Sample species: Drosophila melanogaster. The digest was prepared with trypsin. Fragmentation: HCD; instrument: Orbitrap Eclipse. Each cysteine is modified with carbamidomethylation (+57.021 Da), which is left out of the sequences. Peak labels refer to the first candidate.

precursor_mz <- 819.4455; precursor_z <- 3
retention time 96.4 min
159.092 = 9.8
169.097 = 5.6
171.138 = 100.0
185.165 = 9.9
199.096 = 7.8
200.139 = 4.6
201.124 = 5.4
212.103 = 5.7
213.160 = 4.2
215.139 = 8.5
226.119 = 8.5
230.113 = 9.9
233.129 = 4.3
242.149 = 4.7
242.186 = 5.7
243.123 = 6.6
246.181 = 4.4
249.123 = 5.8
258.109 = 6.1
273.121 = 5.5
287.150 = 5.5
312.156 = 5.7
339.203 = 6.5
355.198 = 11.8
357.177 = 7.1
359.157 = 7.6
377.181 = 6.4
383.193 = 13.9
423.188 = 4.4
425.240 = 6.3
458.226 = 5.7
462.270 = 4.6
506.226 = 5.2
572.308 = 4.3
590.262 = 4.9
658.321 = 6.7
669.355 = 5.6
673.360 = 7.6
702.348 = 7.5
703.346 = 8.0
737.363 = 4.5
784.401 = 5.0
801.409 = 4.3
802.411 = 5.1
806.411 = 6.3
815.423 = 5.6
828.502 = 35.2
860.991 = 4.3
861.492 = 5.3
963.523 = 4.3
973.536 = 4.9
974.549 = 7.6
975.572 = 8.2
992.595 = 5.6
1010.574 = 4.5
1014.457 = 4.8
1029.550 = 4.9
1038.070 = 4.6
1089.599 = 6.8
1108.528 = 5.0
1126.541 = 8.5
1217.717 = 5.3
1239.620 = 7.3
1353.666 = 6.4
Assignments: 246.181 = y2, 828.502 = y7, 975.572 = y8, 1217.717 = y10, 973.536 = y16 2+, 383.193 = b4, 658.321 = b6, 1126.541 = b10, 1239.620 = b11, 1353.666 = b12, 1108.528 = b10-H2O, 806.411 = b14-NH3 2+, 355.198 = a4, 339.203 = internal PQL
Possible identities: {"(pyro)-QSAIQFMHSIINKFPQLMLVK": "90%"}
Modified residues: cyclisation to pyroglutamate on the N-terminus
Chemical formula: C114H182N28O28S2
Matched intensity: 25%
Backbone bonds with an ion: 9 of 20
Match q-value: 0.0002
Measured neutral mass: 2455.315 Da